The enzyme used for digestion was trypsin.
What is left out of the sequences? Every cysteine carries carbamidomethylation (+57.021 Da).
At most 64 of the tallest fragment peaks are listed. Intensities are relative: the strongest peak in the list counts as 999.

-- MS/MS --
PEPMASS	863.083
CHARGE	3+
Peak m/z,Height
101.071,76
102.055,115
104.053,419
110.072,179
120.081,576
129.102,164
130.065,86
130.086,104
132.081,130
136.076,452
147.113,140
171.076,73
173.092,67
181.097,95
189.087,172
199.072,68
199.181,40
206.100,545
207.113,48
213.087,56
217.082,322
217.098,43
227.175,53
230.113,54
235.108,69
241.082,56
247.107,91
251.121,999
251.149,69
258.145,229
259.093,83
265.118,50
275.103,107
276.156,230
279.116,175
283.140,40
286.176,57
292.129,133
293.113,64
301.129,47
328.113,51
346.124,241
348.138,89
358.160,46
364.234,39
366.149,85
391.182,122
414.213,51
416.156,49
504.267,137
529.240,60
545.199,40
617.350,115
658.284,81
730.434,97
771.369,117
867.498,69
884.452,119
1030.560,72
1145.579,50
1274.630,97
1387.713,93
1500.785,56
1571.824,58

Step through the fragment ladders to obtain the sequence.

A precursor at m/z 863.083 with charge 3+ means a neutral mass of 2586.227 Da.

Stepping through the y ions from the C-terminus, beginning from water plus a proton (19.018):
y1 147.113: +128.095 = K
y2 276.156: +129.043 = E
y3 391.182: +115.026 = D
y4 504.267: +113.085 = L/I
y5 617.350: +113.083 = L/I
y6 730.434: +113.084 = L/I
y7 867.498: +137.064 = H
y8 1030.560: +163.062 = Y
y9 1145.579: +115.019 = possibly D
y10 1274.630: +129.051 = E
y11 1387.713: +113.083 = L/I
y12 1500.785: +113.072 = L/I
y13 1571.824: +71.039 = A
Difference between MH+ and the last y ion: 1015.41 = unidentified residues

b ions, from the N-terminus, starting at a proton (1.007):
b2 279.116: +278.109 = a gap that may be D + Y, or F + M (this step gives no order)
b3 366.149: +87.033 = S

b 366.149 plus y 1571.824 differs from the neutral mass plus two protons by 650.27 = unidentified residues

The steps fix [278.109 Da]S[650.27 Da]ALLE[115.019 Da]YHLLLDEK, where a mass stands for residues that they leave open. Each L may be isoleucine.

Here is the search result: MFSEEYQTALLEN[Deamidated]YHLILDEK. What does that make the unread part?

- MF: calculated 278.109, observed 278.109
- EEYQT: calculated 650.255, observed 650.27
- N[Deamidated]: calculated 115.027, observed 115.019
The peptide's calculated mass is 2586.220 Da.

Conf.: confident
Matched peaks: immonium Q = 101.071 | immonium E = 102.055 | immonium M = 104.053 | immonium H = 110.072 | immonium F = 120.081 | y1-18 = 129.102 | y1-17 = 130.086 | immonium Y = 136.076 | y1 = 147.113 | int TA = 173.092 | int SE-28 = 189.087 | int SE-18 = 199.072 | int LL-28 = 199.181 | int FS-28 = 207.113 | int SE = 217.082 | int FS-18 = 217.098 | int LL = 227.175 | int QT = 230.113 | int FS = 235.108 | int EE-18 = 241.082 | a2 = 251.121 | int HL = 251.149 | y2-18 = 258.145 | int EE = 259.093 | int EY-28 = 265.118 | int EY-18 = 275.103 | y2 = 276.156 | b2 = 279.116 | int TAL = 286.176 | int YQ = 292.129 | int EY = 293.113 | int YH = 301.129 | int SEE-18 = 328.113 | int SEE = 346.124 | b3-18 = 348.138 | int LEN[Deamidated] = 358.160 | int HLI = 364.234 | b3 = 366.149 | y3 = 391.182 | int YHL = 414.213 | int N[Deamidated]YH = 416.156 | y4 = 504.267 | int N[Deamidated]YHL = 529.240 | int EN[Deamidated]YH = 545.199 | y5 = 617.350 | y6 = 730.434 | y7 = 867.498 | y8 = 1030.560 | y9 = 1145.579 | y10 = 1274.630 | y11 = 1387.713 | y12 = 1500.785 | y13 = 1571.824